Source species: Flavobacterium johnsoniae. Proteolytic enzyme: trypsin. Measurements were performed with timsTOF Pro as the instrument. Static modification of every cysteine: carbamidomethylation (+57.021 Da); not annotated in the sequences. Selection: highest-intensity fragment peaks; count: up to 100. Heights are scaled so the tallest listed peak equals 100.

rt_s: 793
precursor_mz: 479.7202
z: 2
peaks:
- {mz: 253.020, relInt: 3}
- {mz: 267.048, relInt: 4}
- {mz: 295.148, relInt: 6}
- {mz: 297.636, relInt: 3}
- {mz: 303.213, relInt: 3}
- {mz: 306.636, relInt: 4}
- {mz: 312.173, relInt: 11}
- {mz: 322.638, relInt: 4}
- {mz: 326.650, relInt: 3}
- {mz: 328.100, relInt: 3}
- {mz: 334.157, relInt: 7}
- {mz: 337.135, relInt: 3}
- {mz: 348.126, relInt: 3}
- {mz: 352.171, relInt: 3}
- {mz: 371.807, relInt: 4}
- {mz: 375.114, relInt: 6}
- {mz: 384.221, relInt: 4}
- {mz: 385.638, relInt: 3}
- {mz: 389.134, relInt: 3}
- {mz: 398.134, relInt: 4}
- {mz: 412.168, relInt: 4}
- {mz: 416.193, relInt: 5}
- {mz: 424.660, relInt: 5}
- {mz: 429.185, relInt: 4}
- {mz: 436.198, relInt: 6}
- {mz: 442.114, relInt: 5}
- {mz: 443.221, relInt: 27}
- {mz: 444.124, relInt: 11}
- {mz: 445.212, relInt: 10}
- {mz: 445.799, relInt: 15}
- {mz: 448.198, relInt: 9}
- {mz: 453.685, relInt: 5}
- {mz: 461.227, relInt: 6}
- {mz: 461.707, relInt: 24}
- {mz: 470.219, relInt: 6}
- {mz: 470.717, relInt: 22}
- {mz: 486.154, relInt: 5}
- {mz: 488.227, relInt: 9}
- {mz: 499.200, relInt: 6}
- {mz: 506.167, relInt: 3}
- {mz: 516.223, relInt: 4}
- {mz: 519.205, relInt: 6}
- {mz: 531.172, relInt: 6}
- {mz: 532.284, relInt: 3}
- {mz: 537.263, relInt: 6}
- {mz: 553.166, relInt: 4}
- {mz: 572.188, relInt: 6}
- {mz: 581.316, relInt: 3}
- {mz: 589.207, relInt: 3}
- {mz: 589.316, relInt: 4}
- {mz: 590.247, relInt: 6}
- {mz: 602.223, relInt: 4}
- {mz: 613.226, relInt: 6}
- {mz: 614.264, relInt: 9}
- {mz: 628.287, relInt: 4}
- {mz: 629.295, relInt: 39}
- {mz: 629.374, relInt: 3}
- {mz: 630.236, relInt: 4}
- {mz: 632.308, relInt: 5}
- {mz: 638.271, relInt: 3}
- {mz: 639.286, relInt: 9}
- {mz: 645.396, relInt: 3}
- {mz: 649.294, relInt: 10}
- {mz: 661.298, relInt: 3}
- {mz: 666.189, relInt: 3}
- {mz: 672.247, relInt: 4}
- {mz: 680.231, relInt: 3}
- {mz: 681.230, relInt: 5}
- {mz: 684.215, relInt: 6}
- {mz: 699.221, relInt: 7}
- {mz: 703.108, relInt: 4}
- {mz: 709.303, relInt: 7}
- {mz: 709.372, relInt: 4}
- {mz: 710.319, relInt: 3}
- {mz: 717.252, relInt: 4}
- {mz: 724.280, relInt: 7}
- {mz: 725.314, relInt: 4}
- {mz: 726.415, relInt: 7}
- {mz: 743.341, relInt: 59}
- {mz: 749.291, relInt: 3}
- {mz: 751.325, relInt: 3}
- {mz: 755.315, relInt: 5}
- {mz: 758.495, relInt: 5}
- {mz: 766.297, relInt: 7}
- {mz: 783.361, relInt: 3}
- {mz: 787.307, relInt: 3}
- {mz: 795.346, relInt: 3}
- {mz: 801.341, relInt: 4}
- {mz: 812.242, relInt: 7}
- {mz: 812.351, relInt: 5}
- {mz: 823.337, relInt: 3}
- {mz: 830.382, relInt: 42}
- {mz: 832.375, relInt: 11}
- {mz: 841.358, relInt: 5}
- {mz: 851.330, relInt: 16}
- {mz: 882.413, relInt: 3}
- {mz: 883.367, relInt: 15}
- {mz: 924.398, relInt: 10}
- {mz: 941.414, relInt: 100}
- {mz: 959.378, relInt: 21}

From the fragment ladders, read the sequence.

A neutral mass of 957.426 Da follows from the precursor at m/z 479.7202 with charge 2+.

From the C-terminus, the y series, with water plus one proton (19.018) as its origin:
y2 312.173: +293.155 = a gap that fits H + R (order open)
y3 443.221: +131.048 = M
y4 629.295: +186.074 = W
y5 743.341: +114.046 = N
y6 830.382: +87.041 = S
From the last y ion to the intact peptide (MH+): 128.05 = Q

So far the sequence reads QSNWM<gap 293.155>, with masses in place of the unread parts.

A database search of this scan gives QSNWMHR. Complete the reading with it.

Gap 293.155 -> HR (293.160)
The whole peptide comes to 957.424 Da, against 957.426 measured.

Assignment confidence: confident
Fragment annotation:
  295.148 y2-NH3
  306.636 y4-NH3(2+)
  312.173 y2
  443.221 y3
  470.717 p-H2O(2+)
  488.227 a4
  499.200 b4-NH3
  516.223 b4
  519.205 internal SNWM
  629.295 y4
  630.236 b5-NH3
  743.341 y5
  766.297 b6-H2O
  812.351 y6-H2O
  830.382 y6